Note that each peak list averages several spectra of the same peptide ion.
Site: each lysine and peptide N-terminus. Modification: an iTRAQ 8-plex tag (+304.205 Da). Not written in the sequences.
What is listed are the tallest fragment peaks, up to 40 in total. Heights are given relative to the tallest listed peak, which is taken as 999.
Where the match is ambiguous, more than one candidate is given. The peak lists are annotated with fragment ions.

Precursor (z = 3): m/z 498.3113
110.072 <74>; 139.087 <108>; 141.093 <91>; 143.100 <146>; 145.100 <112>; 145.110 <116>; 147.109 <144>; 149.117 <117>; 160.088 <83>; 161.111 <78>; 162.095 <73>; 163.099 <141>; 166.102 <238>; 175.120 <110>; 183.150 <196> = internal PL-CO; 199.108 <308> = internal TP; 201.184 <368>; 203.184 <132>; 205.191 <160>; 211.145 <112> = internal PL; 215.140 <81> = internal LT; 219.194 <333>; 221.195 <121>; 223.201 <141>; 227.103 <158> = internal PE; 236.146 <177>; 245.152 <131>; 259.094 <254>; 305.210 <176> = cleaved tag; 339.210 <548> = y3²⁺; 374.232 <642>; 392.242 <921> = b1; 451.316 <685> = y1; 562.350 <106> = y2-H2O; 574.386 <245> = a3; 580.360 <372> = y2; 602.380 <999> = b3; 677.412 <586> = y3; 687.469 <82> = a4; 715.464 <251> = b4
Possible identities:
* SPLLTPEK [near certain]
Mods: only the fixed ones; Share of listed intensity explained: 59%; From protein: Aconitate hydratase B (acnB, P36683); Organism: Escherichia coli

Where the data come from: Sample organism: Escherichia coli. How were the ions fragmented? By HCD.